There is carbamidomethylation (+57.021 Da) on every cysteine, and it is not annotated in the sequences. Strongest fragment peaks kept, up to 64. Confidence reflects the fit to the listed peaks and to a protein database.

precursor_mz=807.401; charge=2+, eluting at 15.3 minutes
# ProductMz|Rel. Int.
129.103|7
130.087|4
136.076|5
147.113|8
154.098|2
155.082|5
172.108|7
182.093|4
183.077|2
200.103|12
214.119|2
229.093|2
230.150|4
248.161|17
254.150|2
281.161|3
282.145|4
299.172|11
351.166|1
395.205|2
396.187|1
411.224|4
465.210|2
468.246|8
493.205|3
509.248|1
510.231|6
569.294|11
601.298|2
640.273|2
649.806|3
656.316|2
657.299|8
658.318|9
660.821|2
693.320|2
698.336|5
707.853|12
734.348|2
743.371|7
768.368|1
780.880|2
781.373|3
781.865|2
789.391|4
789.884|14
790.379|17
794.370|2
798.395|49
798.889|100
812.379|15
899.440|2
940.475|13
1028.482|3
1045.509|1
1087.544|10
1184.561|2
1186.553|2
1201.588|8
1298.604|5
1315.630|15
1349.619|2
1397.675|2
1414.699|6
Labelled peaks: y1 (147.113); y2 (248.161); y3 (411.224); y4 (468.246); y5 (569.294); y6 (698.336); y7 (812.379); y8 (940.475); y9 (1087.544); y10 (1201.588); y10++ (601.298); y11 (1315.630); y11++ (658.318); y12 (1414.699); y12++ (707.853); y13++ (743.371); b2 (200.103); b3 (299.172); b9 (1045.509); b13++ (734.348); y1-H2O (129.103); y1-NH3 (130.087); y2-H2O (230.150); y7-H2O (794.370); y10-NH3 (1184.561); y11-NH3 (1298.604); y11-NH3++ (649.806); y12-NH3 (1397.675); b2-H2O (182.093); b2-NH3 (183.077); b3-H2O (281.161); b3-NH3 (282.145); b4-H2O (395.205); b4-NH3 (396.187); b5-H2O (509.248); b5-NH3 (510.231); b6-H2O (656.316); b6-NH3 (657.299); b8-NH3 (899.440); b9-NH3 (1028.482); b11-NH3 (1186.553); b12-NH3 (1349.619); a2 (172.108); precursor-H2O++ (798.395); precursor-NH3++ (798.889); internal VN (214.119); internal NN (229.093); imm Y (136.076)
Putative peptide: QAVNNFKNETGYTK
Assignment confidence: 99%
Mods: none
Matched intensity: 87%
Cleavages seen: 13 of 13
Protein: E3 ubiquitin-protein ligase RBBP6 (RBBP6, Q7Z6E9)
Location: 317-330

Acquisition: organism=Homo sapiens. The study maps the protein interaction partners of MAGED2 in HEK293T cells using three different strategies. One strategy compares immunoprecipitations of wild-type MAGED2 and the R446C variant against control immunoprecipitations in triplicate. Recorded for this sample: strain: HEK293T; material: cells; treatment: MAGED2 wild type bait; genotype: MAGED2 wild type. Digestion enzyme: trypsin. Ions fragmented via HCD.